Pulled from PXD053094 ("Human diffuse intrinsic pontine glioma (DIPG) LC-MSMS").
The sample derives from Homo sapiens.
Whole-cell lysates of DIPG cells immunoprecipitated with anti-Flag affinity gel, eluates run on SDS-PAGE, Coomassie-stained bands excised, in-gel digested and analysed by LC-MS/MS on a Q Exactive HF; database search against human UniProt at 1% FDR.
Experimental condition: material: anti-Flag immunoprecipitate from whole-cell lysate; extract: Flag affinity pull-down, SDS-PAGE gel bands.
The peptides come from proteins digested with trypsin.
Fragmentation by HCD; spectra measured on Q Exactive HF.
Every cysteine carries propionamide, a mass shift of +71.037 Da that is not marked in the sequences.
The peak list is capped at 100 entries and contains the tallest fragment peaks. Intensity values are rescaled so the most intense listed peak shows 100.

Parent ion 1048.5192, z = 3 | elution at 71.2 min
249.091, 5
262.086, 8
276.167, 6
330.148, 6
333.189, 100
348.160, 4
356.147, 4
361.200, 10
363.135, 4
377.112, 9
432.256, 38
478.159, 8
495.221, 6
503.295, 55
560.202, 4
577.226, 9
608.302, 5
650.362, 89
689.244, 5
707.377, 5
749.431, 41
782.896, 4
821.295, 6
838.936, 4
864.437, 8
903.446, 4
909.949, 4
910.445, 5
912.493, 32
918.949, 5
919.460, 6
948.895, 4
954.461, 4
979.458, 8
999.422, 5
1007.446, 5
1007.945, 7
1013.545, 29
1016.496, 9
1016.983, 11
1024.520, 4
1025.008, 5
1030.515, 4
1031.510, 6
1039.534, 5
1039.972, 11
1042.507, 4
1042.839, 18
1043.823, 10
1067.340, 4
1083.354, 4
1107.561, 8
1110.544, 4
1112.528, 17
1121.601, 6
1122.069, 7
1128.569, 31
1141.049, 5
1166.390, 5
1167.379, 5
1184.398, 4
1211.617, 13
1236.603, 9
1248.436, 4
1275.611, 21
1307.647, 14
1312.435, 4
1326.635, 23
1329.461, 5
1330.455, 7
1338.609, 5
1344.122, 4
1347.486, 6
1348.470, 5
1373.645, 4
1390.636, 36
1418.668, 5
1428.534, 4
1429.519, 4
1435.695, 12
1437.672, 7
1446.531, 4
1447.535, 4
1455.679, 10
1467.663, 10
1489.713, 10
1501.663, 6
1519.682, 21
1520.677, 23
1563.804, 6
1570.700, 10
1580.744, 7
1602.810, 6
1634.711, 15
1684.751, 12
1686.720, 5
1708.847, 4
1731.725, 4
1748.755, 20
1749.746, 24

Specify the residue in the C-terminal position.
R (arginine).

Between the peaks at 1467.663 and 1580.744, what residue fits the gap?
Gap of 113.081 observed, consistent with residue mass 113.084 for leucine or isoleucine (L/I).

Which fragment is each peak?
y2 (361.200), y6 (864.437), y7 (979.458), y8 (1107.561), y9 (1236.603), y10 (1307.647), y11 (1435.695), y12 (1563.804), y13²⁺ (838.936), y14²⁺ (903.446), y16²⁺ (1016.496), b7 (910.445), b9 (1112.528), b11 (1338.609), b12 (1467.663), b13 (1580.744), b14 (1708.847), b15²⁺ (918.949), b16²⁺ (954.461), y11-NH3 (1418.668), b15-H2O²⁺ (909.949), precursor-H2O³⁺ (1042.507), precursor-NH3³⁺ (1042.839)

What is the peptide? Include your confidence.
RPNWNQNTTPEELKQAEKDNFLEWR (99%)

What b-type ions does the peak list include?
b7, b9, b11, b12, b13, b14, b15 and b16.

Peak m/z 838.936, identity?
Ion y13²⁺ is the peak at m/z 838.936: the last 13 residues (LKQAEKDNFLEWR), charge 2+.